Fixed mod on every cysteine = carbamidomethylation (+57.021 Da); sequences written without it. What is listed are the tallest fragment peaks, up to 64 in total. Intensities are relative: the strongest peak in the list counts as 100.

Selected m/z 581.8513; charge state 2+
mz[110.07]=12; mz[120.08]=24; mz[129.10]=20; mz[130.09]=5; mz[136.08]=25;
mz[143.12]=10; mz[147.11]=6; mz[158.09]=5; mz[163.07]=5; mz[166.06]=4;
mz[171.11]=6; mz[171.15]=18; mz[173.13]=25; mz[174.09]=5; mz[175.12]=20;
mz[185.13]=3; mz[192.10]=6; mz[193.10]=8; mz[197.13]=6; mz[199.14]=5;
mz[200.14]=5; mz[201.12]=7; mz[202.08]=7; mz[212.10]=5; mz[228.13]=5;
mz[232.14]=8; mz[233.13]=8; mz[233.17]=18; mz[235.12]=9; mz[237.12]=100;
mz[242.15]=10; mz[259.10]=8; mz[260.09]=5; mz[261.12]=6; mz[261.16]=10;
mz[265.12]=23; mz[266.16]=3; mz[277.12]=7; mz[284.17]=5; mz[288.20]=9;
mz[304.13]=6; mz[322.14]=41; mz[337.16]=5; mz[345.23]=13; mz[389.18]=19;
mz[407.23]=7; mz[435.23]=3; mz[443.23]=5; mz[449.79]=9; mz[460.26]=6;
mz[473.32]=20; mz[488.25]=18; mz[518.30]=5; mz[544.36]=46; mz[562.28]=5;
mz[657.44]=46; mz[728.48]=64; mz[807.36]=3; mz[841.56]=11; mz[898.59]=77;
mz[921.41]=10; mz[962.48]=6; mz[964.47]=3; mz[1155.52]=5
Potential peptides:
  TYGLALAKLGR, probability 99%
Elemental formula: C53H91N15O14
Bond coverage: 9 of 10
Protein: Transketolase-like protein 2 (TKTL2, Q9H0I9)
Order not shown by the fragments: T1-Y2
What each peak is:
* 175.12 = y1
* 232.14 = y2
* 345.23 = y3
* 473.32 = y4
* 544.36 = y5
* 657.44 = y6
* 728.48 = y7
* 841.56 = y8
* 898.59 = y9
* 449.79 = y9²⁺
* 265.12 = b2
* 322.14 = b3
* 435.23 = b4
* 158.09 = y1-NH3
* 304.13 = b3-H2O
* 488.25 = b5-H2O
* 237.12 = a2
* 407.23 = a4
* 143.12 = internal GL-CO
* 171.11 = internal GL
* 185.13 = internal LA
* 200.14 = internal AK
* 242.15 = internal GLA
* 136.08 = Y immonium

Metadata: The sample was taken from Homo sapiens. The protease used was trypsin. Fragmentation technique: HCD.